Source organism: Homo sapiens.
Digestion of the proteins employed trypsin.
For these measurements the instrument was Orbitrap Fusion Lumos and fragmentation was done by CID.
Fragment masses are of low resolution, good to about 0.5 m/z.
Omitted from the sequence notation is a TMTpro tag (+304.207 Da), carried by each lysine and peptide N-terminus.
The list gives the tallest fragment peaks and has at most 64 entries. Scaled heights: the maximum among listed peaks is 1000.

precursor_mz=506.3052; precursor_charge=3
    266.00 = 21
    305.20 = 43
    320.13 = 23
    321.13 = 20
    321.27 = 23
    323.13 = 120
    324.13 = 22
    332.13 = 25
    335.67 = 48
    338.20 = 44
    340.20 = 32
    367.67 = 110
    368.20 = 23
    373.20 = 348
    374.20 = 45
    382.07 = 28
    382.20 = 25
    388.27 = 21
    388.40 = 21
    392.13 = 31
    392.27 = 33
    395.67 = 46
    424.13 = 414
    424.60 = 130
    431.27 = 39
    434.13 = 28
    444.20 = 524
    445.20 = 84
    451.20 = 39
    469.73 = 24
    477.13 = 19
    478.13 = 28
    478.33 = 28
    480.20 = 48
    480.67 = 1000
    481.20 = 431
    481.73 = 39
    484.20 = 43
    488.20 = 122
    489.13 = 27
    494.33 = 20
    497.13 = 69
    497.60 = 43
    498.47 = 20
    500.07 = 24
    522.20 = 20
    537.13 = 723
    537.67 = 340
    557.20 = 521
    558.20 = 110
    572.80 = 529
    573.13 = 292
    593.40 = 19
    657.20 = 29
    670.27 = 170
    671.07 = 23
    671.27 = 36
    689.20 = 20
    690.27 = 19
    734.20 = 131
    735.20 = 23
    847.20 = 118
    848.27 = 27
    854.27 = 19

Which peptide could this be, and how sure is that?
1. ETQALILAPTR, high

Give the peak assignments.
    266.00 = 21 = n/a
    305.20 = 43 = n/a
    320.13 = 23 = n/a
    321.13 = 20 = n/a
    321.27 = 23 = n/a
    323.13 = 120 = n/a
    324.13 = 22 = n/a
    332.13 = 25 = n/a
    335.67 = 48 = y6^2+
    338.20 = 44 = n/a
    340.20 = 32 = n/a
    367.67 = 110 = b4^2+
    368.20 = 23 = n/a
    373.20 = 348 = y3
    374.20 = 45 = y3 M+1
    382.07 = 28 = n/a
    382.20 = 25 = n/a
    388.27 = 21 = n/a
    388.40 = 21 = n/a
    392.13 = 31 = n/a
    392.27 = 33 = y7^2+
    395.67 = 46 = n/a
    424.13 = 414 = b5^2+
    424.60 = 130 = n/a
    431.27 = 39 = n/a
    434.13 = 28 = b1
    444.20 = 524 = y4
    445.20 = 84 = y4 M+1
    451.20 = 39 = n/a
    469.73 = 24 = n/a
    477.13 = 19 = n/a
    478.13 = 28 = n/a
    478.33 = 28 = n/a
    480.20 = 48 = n/a
    480.67 = 1000 = b6^2+
    481.20 = 431 = n/a
    481.73 = 39 = n/a
    484.20 = 43 = n/a
    488.20 = 122 = n/a
    489.13 = 27 = n/a
    494.33 = 20 = n/a
    497.13 = 69 = n/a
    497.60 = 43 = n/a
    498.47 = 20 = n/a
    500.07 = 24 = n/a
    522.20 = 20 = n/a
    537.13 = 723 = b7^2+
    537.67 = 340 = n/a
    557.20 = 521 = y5
    558.20 = 110 = y5 M+1
    572.80 = 529 = b8^2+
    573.13 = 292 = n/a
    593.40 = 19 = n/a
    657.20 = 29 = n/a
    670.27 = 170 = y6
    671.07 = 23 = y6 M+1
    671.27 = 36 = n/a
    689.20 = 20 = n/a
    690.27 = 19 = n/a
    734.20 = 131 = b4
    735.20 = 23 = b4 M+1
    847.20 = 118 = b5
    848.27 = 27 = b5 M+1
    854.27 = 19 = n/a

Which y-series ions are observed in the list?
y3, y4, y5, y6 and y7.

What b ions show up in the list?
b1, b4, b5, b6, b7 and b8.

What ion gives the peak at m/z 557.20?
The ion observed at m/z 557.20 is y5. It represents the last 5 residues (LAPTR), charge 1+.

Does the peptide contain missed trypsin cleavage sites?
Missed cleavages: none.